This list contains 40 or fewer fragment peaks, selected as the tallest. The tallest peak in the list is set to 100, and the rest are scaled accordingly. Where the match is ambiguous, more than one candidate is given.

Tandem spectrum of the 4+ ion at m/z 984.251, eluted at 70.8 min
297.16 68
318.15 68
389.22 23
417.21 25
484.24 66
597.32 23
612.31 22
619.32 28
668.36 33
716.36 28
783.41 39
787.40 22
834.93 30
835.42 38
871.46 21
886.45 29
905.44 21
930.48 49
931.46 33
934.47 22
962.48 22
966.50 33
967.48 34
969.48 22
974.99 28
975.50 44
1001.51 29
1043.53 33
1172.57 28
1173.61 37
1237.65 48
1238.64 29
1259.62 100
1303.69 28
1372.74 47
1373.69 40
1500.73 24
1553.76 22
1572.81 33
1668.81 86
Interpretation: VM[Oxidation]AVDALASSH[Carbamidomethyl]PLSTPASEINTPAQISELFDAISYSK - doubtful
What each peak is:
297.16 68 internal-PAQ
318.15 68 b3
389.22 23 a4
417.21 25 b4
484.24 66 y4
597.32 23 y5
612.31 22 none
619.32 28 none
668.36 33 y6
716.36 28 b7
783.41 39 none
787.40 22 b8
834.93 30 y15^2
835.42 38 y15^2 iso1
871.46 21 none
886.45 29 none
905.44 21 none
930.48 49 none
931.46 33 none
934.47 22 none
962.48 22 none
966.50 33 none
967.48 34 none
969.48 22 b19^2
974.99 28 none
975.50 44 none
1001.51 29 none
1043.53 33 y9
1172.57 28 y10
1173.61 37 none
1237.65 48 none
1238.64 29 none
1259.62 100 y11
1303.69 28 none
1372.74 47 none
1373.69 40 none
1500.73 24 y13
1553.76 22 b15
1572.81 33 none
1668.81 86 none

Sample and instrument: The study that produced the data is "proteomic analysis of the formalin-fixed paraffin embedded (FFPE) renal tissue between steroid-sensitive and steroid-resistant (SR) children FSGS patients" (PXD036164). The specimen is from Homo sapiens. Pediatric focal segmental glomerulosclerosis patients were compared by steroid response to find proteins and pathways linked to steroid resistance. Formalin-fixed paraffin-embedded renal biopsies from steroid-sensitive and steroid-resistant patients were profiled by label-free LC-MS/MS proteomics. Experimental condition: material: kidney biopsy, formalin-fixed paraffin-embedded; clinical group: focal segmental glomerulosclerosis (children). The digestion used trypsin. Mass spectrometer: Q Exactive HF. Fragmentation method: HCD.